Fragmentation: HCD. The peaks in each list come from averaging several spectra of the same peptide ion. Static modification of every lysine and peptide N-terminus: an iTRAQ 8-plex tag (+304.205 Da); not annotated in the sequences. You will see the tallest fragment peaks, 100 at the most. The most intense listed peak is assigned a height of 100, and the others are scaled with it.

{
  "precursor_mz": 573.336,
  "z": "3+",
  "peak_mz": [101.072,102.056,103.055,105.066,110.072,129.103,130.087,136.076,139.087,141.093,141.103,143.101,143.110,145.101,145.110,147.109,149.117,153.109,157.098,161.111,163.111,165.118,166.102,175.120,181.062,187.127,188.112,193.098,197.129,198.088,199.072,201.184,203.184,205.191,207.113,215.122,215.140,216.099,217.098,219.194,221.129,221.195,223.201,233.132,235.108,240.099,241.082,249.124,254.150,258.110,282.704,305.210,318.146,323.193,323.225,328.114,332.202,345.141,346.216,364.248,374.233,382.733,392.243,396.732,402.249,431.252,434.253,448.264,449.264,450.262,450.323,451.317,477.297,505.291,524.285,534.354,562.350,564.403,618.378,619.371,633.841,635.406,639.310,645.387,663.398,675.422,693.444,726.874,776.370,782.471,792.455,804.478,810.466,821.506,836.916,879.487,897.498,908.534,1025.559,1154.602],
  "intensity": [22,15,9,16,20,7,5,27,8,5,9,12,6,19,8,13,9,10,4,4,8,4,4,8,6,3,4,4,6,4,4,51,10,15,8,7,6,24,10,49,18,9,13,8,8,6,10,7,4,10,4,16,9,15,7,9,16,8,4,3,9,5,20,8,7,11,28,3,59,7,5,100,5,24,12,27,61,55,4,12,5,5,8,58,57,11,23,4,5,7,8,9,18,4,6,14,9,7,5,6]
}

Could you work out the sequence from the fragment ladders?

Converting the precursor at m/z 573.336 (3+) to neutral mass gives 1716.986 Da.

In the y series, reading runs from the C-terminus and begins at water plus a proton (19.018):
y1 451.317: +432.299 = K(+304.21)
y2 564.403: +113.086 = L/I
y3 693.444: +129.041 = E
y4 821.506: +128.062 = Q
y5 908.534: +87.028 = S
From the final y ion to the full peptide (MH+): 809.46 = a gap that this step does not resolve

Take a proton (1.007) as the start and read the b series from the N-terminus:
b1 392.243: +391.236 = S with the terminal +304.21
b2 449.264: +57.021 = G
b3 562.350: +113.086 = L/I
b4 663.398: +101.048 = T
b5 810.466: +147.068 = F
b6 897.498: +87.032 = S
b7 1025.559: +128.061 = Q
b8 1154.602: +129.043 = E
Gap between the last b ion and the whole peptide (MH+, less water): 545.38 = possibly K(+304.21) + L/I (order not shown)

Result: SGITFSQELK, 1716.987 Da (calculated). These steps cannot tell L from I.

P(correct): 0.99
Assigned peaks: imm Q at 101.07, imm E at 102.06, int(IT-H2O) at 197.13, int(SQ-H2O) at 198.09, int(FS-CO) at 207.11, int(IT) at 215.14, int(SQ) at 216.10, int(FS-H2O) at 217.10, int(TF-CO) at 221.13, int(FS) at 235.11, int(QE-H2O) at 240.10, int(TF) at 249.12, int(QE) at 258.11, y2^2 at 282.70, tag ion at 305.21, int(SQE) at 345.14, a1 at 364.25, b1 at 392.24, y4-H2O^2 at 402.25, b2-H2O at 431.25, b2 at 449.26, b2 iso1 at 450.26, y1 at 451.32, a3 at 534.35, b3 at 562.35, y2 at 564.40, a4 at 635.41, b4-H2O at 645.39, b4 at 663.40, y3 at 693.44, a5 at 782.47, b5-H2O at 792.46, y4-NH3 at 804.48, b5 at 810.47, y4 at 821.51, b6-H2O at 879.49, b6 at 897.50, y5 at 908.53, b7 at 1025.56, b8 at 1154.60